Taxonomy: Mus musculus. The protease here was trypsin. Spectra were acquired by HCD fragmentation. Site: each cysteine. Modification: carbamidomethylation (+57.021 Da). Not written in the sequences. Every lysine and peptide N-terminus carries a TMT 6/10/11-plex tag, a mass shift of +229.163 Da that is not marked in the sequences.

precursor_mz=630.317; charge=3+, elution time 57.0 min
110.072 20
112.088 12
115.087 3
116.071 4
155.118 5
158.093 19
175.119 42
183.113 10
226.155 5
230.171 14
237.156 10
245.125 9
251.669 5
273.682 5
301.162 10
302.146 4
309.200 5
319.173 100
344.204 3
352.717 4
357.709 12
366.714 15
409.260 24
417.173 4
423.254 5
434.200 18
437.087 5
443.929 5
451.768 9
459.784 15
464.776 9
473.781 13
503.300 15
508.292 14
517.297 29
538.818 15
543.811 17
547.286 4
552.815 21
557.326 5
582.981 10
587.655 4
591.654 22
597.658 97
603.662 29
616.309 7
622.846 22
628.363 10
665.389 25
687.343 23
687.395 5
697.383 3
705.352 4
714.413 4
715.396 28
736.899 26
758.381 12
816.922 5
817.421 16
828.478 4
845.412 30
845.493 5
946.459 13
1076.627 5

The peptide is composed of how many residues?
Length: 16 residues.

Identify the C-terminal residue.
Arginine [R].

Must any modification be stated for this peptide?
Yes, the following: phosphorylation on S11.

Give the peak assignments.
175.12 (y1), 319.17 (y3), 434.20 (y4), 547.29 (y5), 237.16 (b2++), 366.71 (b5++), 423.25 (b6++), 473.78 (b7++), 517.30 (b8++), 552.82 (b9++), 158.09 (y1-NH3), 245.13 (y2-NH3), 301.16 (y3-H2O), 302.15 (y3-NH3), 417.17 (y4-NH3), 616.31 (y6-H3PO4), 687.34 (y7-H3PO4), 758.38 (y8-H3PO4), 845.41 (y9-H3PO4), 946.46 (y10-H3PO4), 557.33 (b3-NH3), 628.36 (b4-NH3), 714.41 (b5-H2O), 715.40 (b5-NH3), 357.71 (b5-H2O++), 828.48 (b6-NH3), 464.78 (b7-H2O++), 508.29 (b8-H2O++), 543.81 (b9-H2O++), 622.85 (b11-H3PO4++), 736.90 (b13-H3PO4++), 597.66 (prec-H3PO4+++), 112.09 (immonium R-NH3), 230.17 (intact tag)

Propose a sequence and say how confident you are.
SRTASLTSAAS[Phospho]IDGSR
Reliability: confident, 98%
Also possible: nothing close

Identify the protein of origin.
Protein NDRG2 (Ndrg2, Q9QYG0), residues 328 to 343.

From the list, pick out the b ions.
b2, b5, b6, b7, b8 and b9.

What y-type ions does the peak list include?
y1, y3, y4 and y5.

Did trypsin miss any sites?
Uncut after R2; total 1.